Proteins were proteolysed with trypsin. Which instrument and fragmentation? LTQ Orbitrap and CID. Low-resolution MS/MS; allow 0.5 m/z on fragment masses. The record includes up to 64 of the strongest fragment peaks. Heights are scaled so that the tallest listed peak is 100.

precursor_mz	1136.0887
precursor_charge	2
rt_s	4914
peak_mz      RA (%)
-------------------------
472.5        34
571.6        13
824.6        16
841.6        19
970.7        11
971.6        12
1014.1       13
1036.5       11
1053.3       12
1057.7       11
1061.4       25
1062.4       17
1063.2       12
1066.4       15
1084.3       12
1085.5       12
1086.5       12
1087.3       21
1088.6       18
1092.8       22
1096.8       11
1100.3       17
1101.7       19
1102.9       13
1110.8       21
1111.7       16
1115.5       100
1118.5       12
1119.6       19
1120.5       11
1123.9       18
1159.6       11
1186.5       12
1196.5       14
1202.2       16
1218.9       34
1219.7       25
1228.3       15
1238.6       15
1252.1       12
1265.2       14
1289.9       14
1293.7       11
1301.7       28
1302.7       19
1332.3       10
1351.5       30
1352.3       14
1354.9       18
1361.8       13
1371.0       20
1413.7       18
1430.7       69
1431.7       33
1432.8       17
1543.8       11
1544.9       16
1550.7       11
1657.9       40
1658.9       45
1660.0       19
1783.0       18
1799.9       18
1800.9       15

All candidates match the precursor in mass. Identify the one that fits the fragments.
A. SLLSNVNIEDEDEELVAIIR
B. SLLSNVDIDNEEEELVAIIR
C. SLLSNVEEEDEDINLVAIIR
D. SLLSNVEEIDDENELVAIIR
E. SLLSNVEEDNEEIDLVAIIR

SLLSNVNIEDEDEELVAIIR, labeled A.

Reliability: very strong
Peak identities: 1430.7 y(12), 1658.9 y(14) isotope, 1657.9 y(14), 472.5 y(4), 1431.7 y(12) isotope, 1301.7 y(11), 1092.8 y(19)++, 841.6 b(8), 1302.7 y(11) isotope, 1413.7 y(12)-NH3, 1799.9 b(16), 1783.0 b(16)-NH3, 1800.9 b(16) isotope, 1186.5 y(10) or a(11), 970.7 b(9) or y(17)-H2O++, 1057.7 y(9), 1543.8 y(13)